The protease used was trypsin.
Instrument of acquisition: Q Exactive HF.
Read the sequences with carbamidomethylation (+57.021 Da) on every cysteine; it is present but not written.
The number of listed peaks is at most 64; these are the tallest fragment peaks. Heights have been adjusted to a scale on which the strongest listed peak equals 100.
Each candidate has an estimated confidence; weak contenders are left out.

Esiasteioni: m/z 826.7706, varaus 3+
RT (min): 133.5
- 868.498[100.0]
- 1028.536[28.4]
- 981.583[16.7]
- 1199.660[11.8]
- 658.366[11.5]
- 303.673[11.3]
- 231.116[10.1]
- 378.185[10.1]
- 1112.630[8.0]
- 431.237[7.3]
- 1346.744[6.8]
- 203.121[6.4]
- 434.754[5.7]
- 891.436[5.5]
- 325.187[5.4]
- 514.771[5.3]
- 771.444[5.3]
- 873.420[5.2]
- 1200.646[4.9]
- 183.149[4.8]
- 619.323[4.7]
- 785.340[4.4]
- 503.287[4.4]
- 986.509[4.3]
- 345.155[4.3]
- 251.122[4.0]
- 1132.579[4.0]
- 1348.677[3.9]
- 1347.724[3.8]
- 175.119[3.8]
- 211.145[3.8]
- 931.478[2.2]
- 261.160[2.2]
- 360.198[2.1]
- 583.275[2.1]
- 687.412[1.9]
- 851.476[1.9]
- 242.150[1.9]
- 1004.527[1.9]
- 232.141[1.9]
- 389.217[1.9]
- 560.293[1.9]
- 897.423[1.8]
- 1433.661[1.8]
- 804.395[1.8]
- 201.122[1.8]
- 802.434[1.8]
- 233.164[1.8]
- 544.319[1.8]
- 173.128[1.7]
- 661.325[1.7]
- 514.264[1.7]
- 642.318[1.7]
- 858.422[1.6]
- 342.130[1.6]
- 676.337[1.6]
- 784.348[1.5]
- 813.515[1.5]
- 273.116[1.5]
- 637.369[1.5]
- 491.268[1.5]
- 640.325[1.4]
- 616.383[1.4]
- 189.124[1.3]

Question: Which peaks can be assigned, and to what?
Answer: SL-CO internal at 173.128, y1 at 175.119, LP-CO internal at 183.149, SL internal at 201.122, a2 at 203.121, LP internal at 211.145, b2 at 231.116, y2 at 232.141, FL-CO internal at 233.164, LQ internal at 242.150, FL internal at 261.160, PLN internal at 325.187, y3 at 360.198, b3 at 378.185, FLQ internal at 389.217, y4 at 431.237, y8^2 at 434.754, b4 at 491.268, y5 at 544.319, b5 at 619.323, PLNLAQ internal at 637.369, y6 at 658.366, y7 at 771.444, b8 at 804.395, y8-NH3 at 851.476, y8 at 868.498, b9-H2O at 873.420, b9 at 891.436, y9 at 981.583, b10-H2O at 986.509, b10 at 1004.527, y10 at 1112.630, b11 at 1132.579, y11 at 1199.660, b13-H2O at 1348.677

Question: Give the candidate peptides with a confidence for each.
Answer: VMFLQGGASLQFSMLPLNLAQGR [high]

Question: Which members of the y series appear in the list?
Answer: y1, y2, y3, y4, y5, y6, y7, y8, y9, y10 and y11.